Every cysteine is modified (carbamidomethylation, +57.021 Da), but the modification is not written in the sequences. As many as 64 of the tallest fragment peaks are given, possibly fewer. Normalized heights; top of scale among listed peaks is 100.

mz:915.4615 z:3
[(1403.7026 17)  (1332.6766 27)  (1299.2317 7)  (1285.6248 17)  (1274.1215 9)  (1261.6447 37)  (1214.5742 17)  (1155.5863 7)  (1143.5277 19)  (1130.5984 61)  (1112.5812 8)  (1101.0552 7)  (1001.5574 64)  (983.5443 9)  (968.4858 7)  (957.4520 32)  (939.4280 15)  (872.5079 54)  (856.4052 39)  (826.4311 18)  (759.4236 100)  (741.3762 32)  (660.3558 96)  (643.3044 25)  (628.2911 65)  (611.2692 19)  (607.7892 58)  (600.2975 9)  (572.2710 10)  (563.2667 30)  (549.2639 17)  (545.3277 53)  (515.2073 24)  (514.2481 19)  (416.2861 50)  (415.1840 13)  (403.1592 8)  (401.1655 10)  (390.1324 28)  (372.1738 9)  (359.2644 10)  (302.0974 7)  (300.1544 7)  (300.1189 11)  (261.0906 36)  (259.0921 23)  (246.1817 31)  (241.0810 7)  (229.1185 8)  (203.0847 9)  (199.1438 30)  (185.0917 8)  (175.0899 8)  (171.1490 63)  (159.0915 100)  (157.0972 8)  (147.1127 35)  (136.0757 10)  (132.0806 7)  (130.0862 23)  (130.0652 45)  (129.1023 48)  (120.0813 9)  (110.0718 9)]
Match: VVPSDTNILDTWAAMEELVDEGLVK (confident)
PTMs: none | Chemical formula: C121H194N28O42S | Mass error: +0.0 ppm | Intensity explained: 72% | Source protein: Aldo-keto reductase family 1 member B1 (AKR1B1, P15121) | Protein positions: 131-155 | Species: Homo sapiens | Residues the ladder does not order: P3-I8, L9-T11
Fragment matches: imm(W) = 159.0915, y7 = 759.4236, y6 = 660.3558, internal-PSDTNI = 628.2911, y9 = 1001.5574, a2 = 171.1490, y10 = 1130.5984, y8 = 872.5079, y5 = 545.3277, y4 = 416.2861, y1-H2O = 129.1023, y11 = 1261.6447, internal-ME = 261.0906, y1 = 147.1127, y2 = 246.1817, b2 = 199.1438, internal-MEE = 390.1324, y12 = 1332.6766, internal-PSDTN = 515.2073, y1-NH3 = 130.0862, internal-EE = 259.0921, b8 = 826.4311, y13 = 1403.7026, internal-DEGL = 415.1840, internal-PSD = 300.1189, internal-PSDT = 401.1655, y3 = 359.2644, y9-H2O = 983.5443, internal-EEL = 372.1738, internal-AM = 203.0847, internal-AM-CO = 175.0899, y10-H2O = 1112.5812, internal-DTW = 403.1592, internal-PS = 185.0917, internal-PS-CO = 157.0972, internal-LD = 229.1185, b11 = 1155.5863, internal-EE-H2O = 241.0810, internal-DEG = 302.0974, internal-EGL = 300.1544

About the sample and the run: Source species: Homo sapiens. Fragmented by HCD.